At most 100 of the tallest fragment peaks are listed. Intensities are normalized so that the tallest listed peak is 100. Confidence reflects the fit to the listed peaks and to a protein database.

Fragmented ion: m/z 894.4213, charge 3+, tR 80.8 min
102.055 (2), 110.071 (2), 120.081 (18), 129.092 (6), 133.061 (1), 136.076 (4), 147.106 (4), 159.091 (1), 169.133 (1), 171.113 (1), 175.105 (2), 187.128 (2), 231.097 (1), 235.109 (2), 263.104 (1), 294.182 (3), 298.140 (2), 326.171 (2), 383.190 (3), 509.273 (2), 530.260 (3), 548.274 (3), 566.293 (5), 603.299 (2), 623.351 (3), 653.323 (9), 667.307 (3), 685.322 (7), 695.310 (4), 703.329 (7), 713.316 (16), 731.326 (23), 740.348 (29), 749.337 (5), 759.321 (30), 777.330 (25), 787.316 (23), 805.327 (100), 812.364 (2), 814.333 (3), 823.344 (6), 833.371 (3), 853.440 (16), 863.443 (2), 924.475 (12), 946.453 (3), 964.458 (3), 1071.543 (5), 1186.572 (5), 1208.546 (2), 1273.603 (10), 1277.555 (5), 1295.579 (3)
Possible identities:
#1 ETLGFSSELEDSISDFAISSGSQFK: 99%
Mods: none
Theoretical neutral mass: 2680.2392 Da
Error: +1.1 ppm
Matched intensity: 35%
Backbone bonds with an ion: 15 of 24
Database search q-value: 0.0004
Residues whose order the peaks leave open: E1-T2, L3-F5, S6-L9, E10-D11, S22-Q23, F24-K25
Peak assignments:
  294.18 y2
  509.27 y4
  566.29 y5
  653.32 y6
  740.35 y7
  853.44 y8
  924.48 y9
  1071.54 y10
  1186.57 y11
  1273.60 y12
  231.10 b2
  548.27 b5
  964.46 b9
  1208.55 b11
  1295.58 b12
  685.32 y13-NH3 2+
  326.17 b3-H2O
  383.19 b4-H2O
  530.26 b5-H2O
  833.37 b8-H2O
  946.45 b9-H2O
  1277.56 b12-H2O
  102.06 a1
  120.08 Imm-F

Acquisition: The digesting enzyme was trypsin.